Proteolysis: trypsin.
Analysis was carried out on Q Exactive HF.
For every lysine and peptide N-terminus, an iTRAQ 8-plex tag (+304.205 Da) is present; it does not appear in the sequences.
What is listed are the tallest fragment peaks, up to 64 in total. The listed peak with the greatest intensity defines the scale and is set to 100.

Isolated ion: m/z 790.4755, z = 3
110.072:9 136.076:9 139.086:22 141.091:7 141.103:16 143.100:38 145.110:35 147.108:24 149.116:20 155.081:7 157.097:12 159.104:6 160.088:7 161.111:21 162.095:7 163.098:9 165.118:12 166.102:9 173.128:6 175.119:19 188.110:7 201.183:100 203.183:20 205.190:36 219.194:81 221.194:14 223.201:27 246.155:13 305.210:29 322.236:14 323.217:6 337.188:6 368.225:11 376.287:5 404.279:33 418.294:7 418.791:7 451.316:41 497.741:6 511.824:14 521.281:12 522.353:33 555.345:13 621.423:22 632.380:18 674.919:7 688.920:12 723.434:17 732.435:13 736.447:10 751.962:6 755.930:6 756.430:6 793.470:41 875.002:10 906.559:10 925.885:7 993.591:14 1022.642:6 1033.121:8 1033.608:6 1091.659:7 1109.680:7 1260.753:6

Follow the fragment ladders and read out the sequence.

With a charge of 3+, the precursor at m/z 790.4755 amounts to 2368.405 Da as a neutral molecule.

y series read C-terminus first; origin at water plus a proton (19.018):
y1 451.316: +432.298 = K(+304.21)
y2 522.353: +71.037 = A
y3 621.423: +99.070 = V
y4 736.447: +115.024 = D
y5 793.470: +57.023 = G
y6 906.559: +113.089 = L/I
y7 993.591: +87.032 = S
y(n) 1260.753: +267.162 = unidentified residues
Step from the last y ion to MH+: 1108.66 = unidentified residues

b ladder, read from the N-terminal end, beginning with a proton (1.007):
b1 404.279: +403.272 = V with the terminal +304.21
b(n) 1022.642: +618.363 = a gap that could be K(+304.21) + W
b(n) 1109.680: +87.038 = S

Result: V<gap 618.363>S<gap 267.162>SLGDVAK, incomplete where a mass is shown. L is written for L/I.

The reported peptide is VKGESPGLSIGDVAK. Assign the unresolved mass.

The gap of 618.363 is K[iTRAQ8plex]GE, calculated 618.364.
The gap of 267.162 is PGL, calculated 267.158.
Peptide mass: 2368.409 Da (calculated).

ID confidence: near certain
Peak assignments: y1+ at 451.316, y2+ at 522.353, y3+ at 621.423, y4+ at 736.447, y5+ at 793.470, y6+ at 906.559, y7+ at 993.591, y10+ at 1260.753, b1+ at 404.279, b2++ at 418.791, b4+ at 1022.642, b4++ at 511.824, b5+ at 1109.680, b5++ at 555.345, b7++ at 632.380, b8++ at 688.920, b9++ at 732.435, b12++ at 875.002, b5-H2O+ at 1091.659, b9-H2O++ at 723.434, a1+ at 376.287, cleaved tag at 305.210